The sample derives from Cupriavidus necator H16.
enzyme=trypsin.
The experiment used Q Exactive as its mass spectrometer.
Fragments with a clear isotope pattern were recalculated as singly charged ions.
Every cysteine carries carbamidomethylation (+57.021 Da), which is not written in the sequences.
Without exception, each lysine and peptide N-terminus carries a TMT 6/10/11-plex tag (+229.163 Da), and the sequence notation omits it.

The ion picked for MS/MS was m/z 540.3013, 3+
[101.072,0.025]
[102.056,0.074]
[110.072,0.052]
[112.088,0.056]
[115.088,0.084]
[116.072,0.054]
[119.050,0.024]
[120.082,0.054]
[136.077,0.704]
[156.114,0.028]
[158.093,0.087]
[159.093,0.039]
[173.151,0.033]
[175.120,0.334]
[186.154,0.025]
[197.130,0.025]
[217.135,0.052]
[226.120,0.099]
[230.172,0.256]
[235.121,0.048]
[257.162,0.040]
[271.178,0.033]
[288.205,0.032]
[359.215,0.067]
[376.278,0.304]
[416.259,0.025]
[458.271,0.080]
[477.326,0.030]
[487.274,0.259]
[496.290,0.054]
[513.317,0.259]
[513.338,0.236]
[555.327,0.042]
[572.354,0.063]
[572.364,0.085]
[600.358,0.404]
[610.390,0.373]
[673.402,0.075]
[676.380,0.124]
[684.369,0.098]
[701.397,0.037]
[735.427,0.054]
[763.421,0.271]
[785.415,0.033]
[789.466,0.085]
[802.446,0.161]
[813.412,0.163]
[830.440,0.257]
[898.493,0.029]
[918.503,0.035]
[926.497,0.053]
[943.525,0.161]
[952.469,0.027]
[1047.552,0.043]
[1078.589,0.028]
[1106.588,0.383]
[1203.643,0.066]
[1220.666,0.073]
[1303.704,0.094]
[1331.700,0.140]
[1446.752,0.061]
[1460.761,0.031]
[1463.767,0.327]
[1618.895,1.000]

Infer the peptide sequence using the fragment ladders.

At charge 3+, a precursor m/z of 540.3013 gives a neutral mass of 1617.882 Da.

y series (read from the C-terminus; start 19.018, water plus a proton):
y1 175.120: +156.102 = R
y2 288.205: +113.085 = L/I
y3 416.259: +128.054 = Q
y4 513.317: +97.058 = P
y5 676.380: +163.063 = Y
y6 789.466: +113.086 = L/I
y7 918.503: +129.037 = E
y8 1047.552: +129.049 = E
Gap from the last y ion to MH+: 571.34 = a gap that fits R + W, after taking off the terminal +229.16 (order open)

Here is the b series, read from the N-terminus and starting from a proton (1.007):
b2 572.354: +571.347 = a gap that fits R + W, after taking off the terminal +229.16 (order open)
b3 701.397: +129.043 = E
b4 830.440: +129.043 = E
b5 943.525: +113.085 = L/I
b6 1106.588: +163.063 = Y
b7 1203.643: +97.055 = P
b8 1331.700: +128.057 = Q
From the final b ion to the full peptide (MH+, water subtracted): 269.18 = a gap that fits L/I + R (order open)

Sequence with mass gaps: [gap 571.347]EELYPQLR. I and L are not distinguished.

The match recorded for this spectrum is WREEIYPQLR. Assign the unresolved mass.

571.347 = (tmt)-WR (calculated 571.343)
Peptide mass: 1617.883 Da (calculated).

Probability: 99%
Fragment matches: 101.072 Q immonium | 102.056 E immonium | 112.088 R-17 immonium | 136.077 Y immonium | 158.093 y1-17 | 159.093 W immonium | 175.120 y1 | 226.120 PQ internal | 230.172 cleaved tag | 257.162 y4^2+ | 271.178 y2-17 | 288.205 y2 | 416.259 y3 | 496.290 y4-17 | 513.317 y4 | 555.327 b2-17 | 572.354 b2 | 673.402 a3 | 676.380 y5 | 684.369 b3-17 | 701.397 b3 | 789.466 y6 | 802.446 a4 | 813.412 b4-17 | 830.440 b4 | 918.503 y7 | 926.497 b5-17 | 943.525 b5 | 1047.552 y8 | 1078.589 a6 | 1106.588 b6 | 1203.643 b7 | 1303.704 a8 | 1331.700 b8 | 1618.895 p